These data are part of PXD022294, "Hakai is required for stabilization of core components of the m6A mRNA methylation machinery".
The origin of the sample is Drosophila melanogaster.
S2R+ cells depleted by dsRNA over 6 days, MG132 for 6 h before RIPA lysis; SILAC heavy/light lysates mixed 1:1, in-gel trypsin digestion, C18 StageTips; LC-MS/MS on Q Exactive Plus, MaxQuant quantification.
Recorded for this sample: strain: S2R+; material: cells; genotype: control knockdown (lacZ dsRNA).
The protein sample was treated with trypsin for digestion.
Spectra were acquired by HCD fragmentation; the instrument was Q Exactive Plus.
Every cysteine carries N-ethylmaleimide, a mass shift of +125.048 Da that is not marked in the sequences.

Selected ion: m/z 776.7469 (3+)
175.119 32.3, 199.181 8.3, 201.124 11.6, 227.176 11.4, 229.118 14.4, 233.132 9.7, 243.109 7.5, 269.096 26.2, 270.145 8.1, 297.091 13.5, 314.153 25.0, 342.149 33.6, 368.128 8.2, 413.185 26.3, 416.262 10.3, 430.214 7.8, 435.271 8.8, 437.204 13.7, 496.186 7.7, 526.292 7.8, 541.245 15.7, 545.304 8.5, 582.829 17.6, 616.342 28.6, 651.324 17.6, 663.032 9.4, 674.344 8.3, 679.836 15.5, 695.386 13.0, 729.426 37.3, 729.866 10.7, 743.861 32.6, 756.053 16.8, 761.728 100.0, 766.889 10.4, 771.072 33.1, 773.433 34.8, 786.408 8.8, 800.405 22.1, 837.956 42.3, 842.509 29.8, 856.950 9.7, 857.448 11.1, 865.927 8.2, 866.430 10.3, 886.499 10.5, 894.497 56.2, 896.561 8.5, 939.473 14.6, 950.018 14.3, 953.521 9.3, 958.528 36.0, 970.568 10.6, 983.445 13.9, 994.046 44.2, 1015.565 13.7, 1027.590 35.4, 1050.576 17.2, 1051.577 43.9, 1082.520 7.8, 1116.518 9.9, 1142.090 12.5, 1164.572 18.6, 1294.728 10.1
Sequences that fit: {"CLAQLERPQHGQLLAELQR": "99%"}
Modifications: only the fixed ones
Molecular formula: C100H166N32O30S
Theoretical neutral mass: 2327.2168 Da
Mass error: +0.9 ppm
Cleavages seen: 15 of 18
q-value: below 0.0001
Protein: Receptor-mediated endocytosis protein 6 homolog (CG1657, Q9VZ08)
Taxon: Drosophila melanogaster
Matched peaks: 175.119 (y1), 416.262 (y3), 545.304 (y4), 616.342 (y5), 729.426 (y6), 842.509 (y7), 970.568 (y8), 1027.590 (y9), 582.829 (y10++), 695.386 (y12++), 773.433 (y13++), 837.956 (y14++), 894.497 (y15++), 958.528 (y16++), 994.046 (y17++), 663.032 (y17+++), 342.149 (b2), 413.185 (b3), 541.245 (b4), 939.473 (b7), 651.324 (b10++), 679.836 (b11++), 743.861 (b12++), 800.405 (b13++), 856.950 (b14++), 950.018 (y16-NH3++), 314.153 (a2), 771.072 (p-NH3+++), 199.181 (int(LL-CO)), 227.176 (int(LL)), 857.448 (b14++ isotope)